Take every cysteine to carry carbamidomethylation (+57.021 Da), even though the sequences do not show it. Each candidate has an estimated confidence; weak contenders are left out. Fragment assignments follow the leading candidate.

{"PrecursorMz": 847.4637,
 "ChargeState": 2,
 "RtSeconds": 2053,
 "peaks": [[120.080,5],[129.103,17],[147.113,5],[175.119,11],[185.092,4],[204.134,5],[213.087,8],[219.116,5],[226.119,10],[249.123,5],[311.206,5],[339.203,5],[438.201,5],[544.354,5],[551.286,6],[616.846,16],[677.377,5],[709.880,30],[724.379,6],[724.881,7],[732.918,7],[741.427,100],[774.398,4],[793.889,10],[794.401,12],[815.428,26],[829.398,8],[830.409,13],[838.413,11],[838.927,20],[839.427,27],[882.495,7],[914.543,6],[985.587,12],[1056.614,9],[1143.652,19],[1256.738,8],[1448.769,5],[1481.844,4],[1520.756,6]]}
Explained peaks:
mz,ion
129.103,y1-H2O+
147.113,y1+
185.092,a2+
213.087,b2+
226.119,int. PGA
339.203,int. PGAL
438.201,b5+
544.354,y4+
551.286,b6+
732.918,y14-NH3++
741.427,y14++
774.398,b15++
914.543,y7+
985.587,y8+
1056.614,y9+
1143.652,y10+
1256.738,y11+
1481.844,y14+
Top hit: PDPGALSAAQLEQLRK
Confidence: almost certain, 99%
Lower-ranked matches: none found
Chemical formula: C73H124N22O24; Theoretical neutral mass: 1692.9159 Da; Precursor mass error: -1.8 ppm; Intensity explained: 49%; Cleavages seen: 8 of 15; Measured neutral mass: 1692.913 Da

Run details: Recorded for this sample: run type: standard. MS2 fragmentation method: HCD. Material: synthetic peptides.